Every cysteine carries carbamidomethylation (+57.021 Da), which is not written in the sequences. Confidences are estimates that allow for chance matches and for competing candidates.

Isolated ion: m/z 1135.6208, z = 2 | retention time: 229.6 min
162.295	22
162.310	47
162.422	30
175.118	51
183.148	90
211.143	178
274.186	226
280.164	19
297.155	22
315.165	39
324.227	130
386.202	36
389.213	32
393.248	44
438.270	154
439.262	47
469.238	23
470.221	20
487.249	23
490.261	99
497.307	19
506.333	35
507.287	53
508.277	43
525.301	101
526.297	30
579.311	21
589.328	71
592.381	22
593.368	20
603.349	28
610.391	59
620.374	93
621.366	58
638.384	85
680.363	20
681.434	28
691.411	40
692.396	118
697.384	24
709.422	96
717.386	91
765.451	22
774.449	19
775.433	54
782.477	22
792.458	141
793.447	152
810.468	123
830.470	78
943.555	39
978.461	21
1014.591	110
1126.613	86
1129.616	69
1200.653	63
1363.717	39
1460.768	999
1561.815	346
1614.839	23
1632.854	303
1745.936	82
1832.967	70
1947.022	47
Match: PLLNSLATPYADALLQVTDVR
Confidence: very high
Chemical formula: C102H168N26O32; Calculated monoisotopic mass: 2269.2318 Da; Precursor error: -2.1 ppm
Annotated peaks:
y1 175.118
a2 183.148
b2 211.143
y2 274.186
int. LNS-H2O 297.155
int. LNS 315.165
b3 324.227
int. NSLA 386.202
y3 389.213
b4 438.270
y4 490.261
a5 497.307
b5-H2O 507.287
b5-NH3 508.277
b5 525.301
y5 589.328
a6 610.391
b6-H2O 620.374
b6 638.384
b7-H2O 691.411
b7-NH3 692.396
b7 709.422
y6 717.386
a8 782.477
b8-H2O 792.458
b8-NH3 793.447
b8 810.468
y7 830.470
y8 943.555
y9 1014.591
precursor-H2O(2+) 1126.613
y10 1129.616
y11 1200.653
y12 1363.717
y13 1460.768
y14 1561.815
y15-H2O 1614.839
y15 1632.854
y16 1745.936
y17 1832.967
y18 1947.022

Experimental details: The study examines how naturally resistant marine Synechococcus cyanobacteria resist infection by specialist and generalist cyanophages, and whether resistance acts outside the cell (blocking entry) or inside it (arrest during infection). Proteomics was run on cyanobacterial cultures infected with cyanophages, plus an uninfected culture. Proteins were subjected to digestion with trypsin. The mass spectrometer used was Q Exactive, with HCD as the fragmentation method.